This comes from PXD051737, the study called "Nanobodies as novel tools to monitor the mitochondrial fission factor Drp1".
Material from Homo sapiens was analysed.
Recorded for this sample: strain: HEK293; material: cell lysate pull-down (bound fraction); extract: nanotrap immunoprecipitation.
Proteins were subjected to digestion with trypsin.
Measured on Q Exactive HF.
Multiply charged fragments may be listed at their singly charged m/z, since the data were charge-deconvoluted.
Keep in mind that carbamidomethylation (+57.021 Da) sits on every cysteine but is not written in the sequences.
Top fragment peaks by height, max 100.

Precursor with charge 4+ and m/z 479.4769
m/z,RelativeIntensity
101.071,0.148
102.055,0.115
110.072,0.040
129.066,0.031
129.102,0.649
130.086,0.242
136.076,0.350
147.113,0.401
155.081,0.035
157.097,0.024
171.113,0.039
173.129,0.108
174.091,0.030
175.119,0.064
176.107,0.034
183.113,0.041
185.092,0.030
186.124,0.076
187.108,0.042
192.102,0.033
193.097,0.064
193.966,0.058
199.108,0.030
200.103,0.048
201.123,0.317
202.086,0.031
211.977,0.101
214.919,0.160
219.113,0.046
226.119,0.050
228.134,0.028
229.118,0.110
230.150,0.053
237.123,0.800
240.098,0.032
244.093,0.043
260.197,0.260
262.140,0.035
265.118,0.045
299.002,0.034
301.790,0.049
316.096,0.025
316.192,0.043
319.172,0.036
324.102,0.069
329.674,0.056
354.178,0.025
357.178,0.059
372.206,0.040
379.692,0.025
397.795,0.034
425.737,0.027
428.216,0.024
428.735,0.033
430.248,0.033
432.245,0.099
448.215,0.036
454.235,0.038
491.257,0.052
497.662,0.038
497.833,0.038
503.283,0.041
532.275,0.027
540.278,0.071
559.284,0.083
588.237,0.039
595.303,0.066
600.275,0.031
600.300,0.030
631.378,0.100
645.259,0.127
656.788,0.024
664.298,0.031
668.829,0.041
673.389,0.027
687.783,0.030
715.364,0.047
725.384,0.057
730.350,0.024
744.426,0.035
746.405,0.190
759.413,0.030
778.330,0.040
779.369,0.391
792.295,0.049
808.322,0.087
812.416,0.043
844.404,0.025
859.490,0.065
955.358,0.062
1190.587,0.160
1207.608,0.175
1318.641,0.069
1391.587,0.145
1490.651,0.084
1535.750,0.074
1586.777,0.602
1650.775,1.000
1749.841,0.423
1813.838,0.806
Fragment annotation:
147.113,y1 +K
260.197,y2 +L
503.283,y4 +NE
631.378,y5 +K
316.192,y5^2
746.405,y6 +D
859.490,y7 +I
430.248,y7^2
532.275,y9^2 +GM[Oxidation]
1535.750,y13
1650.775,y14 +D
1813.838,y15 +Y
265.118,b2 +TY
129.102,y1-H2O
130.086,y1-NH3
1586.777,y14-CH4SO
1749.841,y15-CH4SO
237.123,a2
201.123,ID-CO internal
229.118,ID internal
244.093,NE internal
357.178,NEL internal
102.055,Imm-E
136.076,Imm-Y
Assignment: TYDRDNSGM[Oxidation]IDKNELK (near certain)
Mass error: -0.2 ppm
Intensity explained: 61%
Cleavages seen: 10 of 15
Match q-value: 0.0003
Species: Homo sapiens
Order not shown by the fragments: R4-S7, G8-M9, N13-E14